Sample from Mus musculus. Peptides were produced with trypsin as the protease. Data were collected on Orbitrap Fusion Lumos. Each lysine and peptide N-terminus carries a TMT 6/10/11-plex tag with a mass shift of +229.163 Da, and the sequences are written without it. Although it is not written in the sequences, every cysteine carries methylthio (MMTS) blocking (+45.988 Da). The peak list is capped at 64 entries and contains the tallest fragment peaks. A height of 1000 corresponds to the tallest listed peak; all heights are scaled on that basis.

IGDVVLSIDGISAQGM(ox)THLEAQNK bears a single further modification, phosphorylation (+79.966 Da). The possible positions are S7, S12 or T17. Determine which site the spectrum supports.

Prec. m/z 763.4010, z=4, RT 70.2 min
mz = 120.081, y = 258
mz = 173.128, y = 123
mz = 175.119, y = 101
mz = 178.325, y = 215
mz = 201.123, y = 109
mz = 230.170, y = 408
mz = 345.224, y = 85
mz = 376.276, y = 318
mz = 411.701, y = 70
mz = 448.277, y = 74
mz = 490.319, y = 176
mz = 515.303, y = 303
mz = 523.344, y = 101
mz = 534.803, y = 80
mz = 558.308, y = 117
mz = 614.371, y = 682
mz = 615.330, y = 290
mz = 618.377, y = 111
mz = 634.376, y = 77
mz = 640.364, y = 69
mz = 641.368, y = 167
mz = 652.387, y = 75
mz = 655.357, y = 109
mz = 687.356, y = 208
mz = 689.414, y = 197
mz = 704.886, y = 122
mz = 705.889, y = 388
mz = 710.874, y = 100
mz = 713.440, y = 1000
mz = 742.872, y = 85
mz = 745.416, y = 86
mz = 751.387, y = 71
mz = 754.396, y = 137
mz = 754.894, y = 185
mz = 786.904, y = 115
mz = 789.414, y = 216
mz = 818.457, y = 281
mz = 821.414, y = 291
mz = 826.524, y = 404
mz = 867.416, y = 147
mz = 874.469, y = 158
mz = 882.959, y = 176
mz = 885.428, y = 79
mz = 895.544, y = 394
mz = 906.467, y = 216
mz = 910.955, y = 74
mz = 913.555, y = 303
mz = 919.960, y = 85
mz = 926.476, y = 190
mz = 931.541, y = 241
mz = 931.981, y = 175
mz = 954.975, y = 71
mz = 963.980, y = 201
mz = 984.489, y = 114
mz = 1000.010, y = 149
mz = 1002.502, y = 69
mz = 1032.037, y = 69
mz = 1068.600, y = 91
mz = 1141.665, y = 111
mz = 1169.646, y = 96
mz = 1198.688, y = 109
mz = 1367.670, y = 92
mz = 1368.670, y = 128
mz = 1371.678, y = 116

S12 is the site: IGDVVLSIDGIS(ph)AQGM(ox)THLEAQNK. For b7 at 913.555, b9 at 1141.665 and b10 at 1198.688, S12 gives a match and placement on S7 gives none. S12 accounts for y10++ at 687.356, y12++ at 786.904 and y8 at 1169.646, which T17 cannot do.

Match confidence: fairly confident
Labelled peaks: 173.128 is LS-CO internal, 201.123 is LS internal, 230.170 is intact tag, 376.276 is y1, 490.319 is y2, 515.303 is b3, 534.803 is y7++, 614.371 is b4, 618.377 is y3, 655.357 is y10-CH4SO++, 687.356 is y10++, 689.414 is y4, 713.440 is b5, 742.872 is y11-NH3++, 751.387 is y11++, 786.904 is y12++, 818.457 is y5, 821.414 is y13-H3PO4++, 826.524 is b6, 895.544 is b7-H2O, 906.467 is y15-H3PO4++, 913.555 is b7, 931.541 is y6, 963.980 is y16-H3PO4++, 1068.600 is y7, 1141.665 is b9, 1169.646 is y8, 1198.688 is b10